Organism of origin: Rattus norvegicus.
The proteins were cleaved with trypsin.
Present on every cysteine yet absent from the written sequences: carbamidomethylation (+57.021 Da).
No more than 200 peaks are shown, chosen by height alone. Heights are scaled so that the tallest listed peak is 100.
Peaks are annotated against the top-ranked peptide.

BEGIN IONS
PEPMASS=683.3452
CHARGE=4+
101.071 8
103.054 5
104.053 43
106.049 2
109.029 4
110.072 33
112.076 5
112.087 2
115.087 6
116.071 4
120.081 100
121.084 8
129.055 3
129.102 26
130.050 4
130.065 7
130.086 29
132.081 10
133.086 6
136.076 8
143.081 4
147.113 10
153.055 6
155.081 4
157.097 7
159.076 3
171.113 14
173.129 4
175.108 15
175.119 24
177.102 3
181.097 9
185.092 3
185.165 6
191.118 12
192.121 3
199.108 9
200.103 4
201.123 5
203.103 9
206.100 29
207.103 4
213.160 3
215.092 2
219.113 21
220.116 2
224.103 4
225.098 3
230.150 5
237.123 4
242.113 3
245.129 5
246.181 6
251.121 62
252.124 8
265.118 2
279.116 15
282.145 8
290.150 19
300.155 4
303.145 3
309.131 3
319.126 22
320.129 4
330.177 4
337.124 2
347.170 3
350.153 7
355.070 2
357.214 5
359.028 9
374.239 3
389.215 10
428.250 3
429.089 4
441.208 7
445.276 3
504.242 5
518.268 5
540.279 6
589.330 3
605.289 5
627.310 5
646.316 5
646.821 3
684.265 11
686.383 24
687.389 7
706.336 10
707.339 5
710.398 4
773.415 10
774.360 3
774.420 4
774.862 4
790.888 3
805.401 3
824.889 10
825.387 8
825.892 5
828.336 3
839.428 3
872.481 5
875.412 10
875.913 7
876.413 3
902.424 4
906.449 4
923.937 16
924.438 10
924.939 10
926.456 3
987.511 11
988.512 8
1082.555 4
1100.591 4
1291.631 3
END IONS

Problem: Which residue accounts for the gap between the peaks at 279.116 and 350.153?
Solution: The spacing of 71.037 matches alanine (A), whose residue mass is 71.037.

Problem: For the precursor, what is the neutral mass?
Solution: The m/z less the proton mass (1.00728), all multiplied by 4, is 2729.352 Da.

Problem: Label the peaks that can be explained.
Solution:
mz,ion
147.113,y1
246.181,y2
374.239,y3
445.276,y4
589.330,y6
686.383,y7
773.415,y8
872.481,y9
987.511,y10
1100.591,y11
279.116,b2
350.153,b3
129.102,y1-H2O
130.086,y1-NH3
357.214,y3-NH3
428.250,y4-NH3
251.121,a2
115.087,int(AA-CO)
143.081,int(AA)
155.081,int(PG)
157.097,int(SP-CO)
159.076,int(SA)
171.113,int(PT-CO)
175.108,int(TT-CO)
181.097,int(PT-H2O)
185.092,int(SP)
191.118,int(FA-CO)
199.108,int(PT)
200.103,int(AQ)
203.103,int(TT)
219.113,int(FA)
224.103,int(SPG-H2O)
225.098,int(SH)
230.150,int(TK)
237.123,int(TY-CO)
242.113,int(SPG)
245.129,int(FP)
265.118,int(TY)
282.145,int(PTT-H2O)
290.150,int(FAA)
300.155,int(PTT)
441.208,int(PGSAQ)
540.279,int(KTYF)
101.071,imm Q
104.053,imm M
110.072,imm H
120.081,imm F
136.076,imm Y
121.084,imm F isotope
192.121,int(FA-CO) isotope
220.116,int(FA) isotope
252.124,a2 isotope
687.389,y7 isotope
774.420,y8 isotope
988.512,y10 isotope

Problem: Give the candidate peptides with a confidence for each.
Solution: MFAAFPTTKTYFSHIDVSPGSAQVK
ID confidence: near certain, 99%

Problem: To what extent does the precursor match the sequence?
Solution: The calculated m/z equals 683.3454; accordingly, the error equals -0.2 ppm.

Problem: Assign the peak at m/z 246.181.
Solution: Peak at m/z 246.181, assigned y2: the last 2 residues (VK), charge 1+.

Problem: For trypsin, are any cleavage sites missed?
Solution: 1 altogether: after K9.

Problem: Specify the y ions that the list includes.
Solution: y1, y2, y3, y4, y6, y7, y8, y9, y10 and y11.